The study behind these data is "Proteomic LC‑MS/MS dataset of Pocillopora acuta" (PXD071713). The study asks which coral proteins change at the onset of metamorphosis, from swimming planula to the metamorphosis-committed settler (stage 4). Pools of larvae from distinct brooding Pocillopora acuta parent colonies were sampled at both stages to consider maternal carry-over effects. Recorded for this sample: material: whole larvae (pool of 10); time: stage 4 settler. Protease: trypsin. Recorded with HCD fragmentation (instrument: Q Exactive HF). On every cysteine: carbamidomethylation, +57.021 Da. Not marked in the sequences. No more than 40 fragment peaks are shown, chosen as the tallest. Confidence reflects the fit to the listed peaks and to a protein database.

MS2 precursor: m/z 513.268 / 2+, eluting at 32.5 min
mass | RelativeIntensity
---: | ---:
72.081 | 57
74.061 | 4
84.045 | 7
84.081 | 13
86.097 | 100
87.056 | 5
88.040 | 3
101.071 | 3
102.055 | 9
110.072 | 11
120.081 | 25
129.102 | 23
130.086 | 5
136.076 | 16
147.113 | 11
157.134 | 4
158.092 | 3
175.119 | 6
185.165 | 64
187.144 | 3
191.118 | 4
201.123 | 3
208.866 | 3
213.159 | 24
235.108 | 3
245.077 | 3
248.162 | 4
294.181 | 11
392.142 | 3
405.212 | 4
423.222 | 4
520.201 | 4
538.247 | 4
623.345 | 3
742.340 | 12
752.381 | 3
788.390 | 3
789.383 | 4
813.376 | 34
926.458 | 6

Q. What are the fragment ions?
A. 147.11 (y1) | 294.18 (y2) | 423.22 (y3) | 538.25 (y4) | 742.34 (y6) | 813.38 (y7) | 926.46 (y8) | 213.16 (b2) | 129.10 (y1-H2O) | 130.09 (y1-NH3) | 405.21 (y3-H2O) | 185.17 (a2) | 245.08 (int. DE) | 392.14 (int. FDE) | 72.08 (immonium V) | 84.05 (immonium E-H2O) | 84.08 (immonium K-NH3) | 86.10 (immonium L/I) | 88.04 (immonium D) | 102.06 (immonium E) | 120.08 (immonium F)

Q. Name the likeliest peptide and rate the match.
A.
1. VLAGFDEFK (0.99)

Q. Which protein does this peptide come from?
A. ADP/ATP translocase (pdam_00008238, A0A3M6UU20, Pocillopora damicornis), residues 289 to 297 (shared; other genes: 1).

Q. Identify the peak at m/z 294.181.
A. Ion: y2. m/z: 294.181. Corresponds to the last 2 residues (FK), charge 1+.

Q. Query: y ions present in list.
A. y1, y2, y3, y4, y6, y7 and y8.

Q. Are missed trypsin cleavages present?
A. Zero missed sites.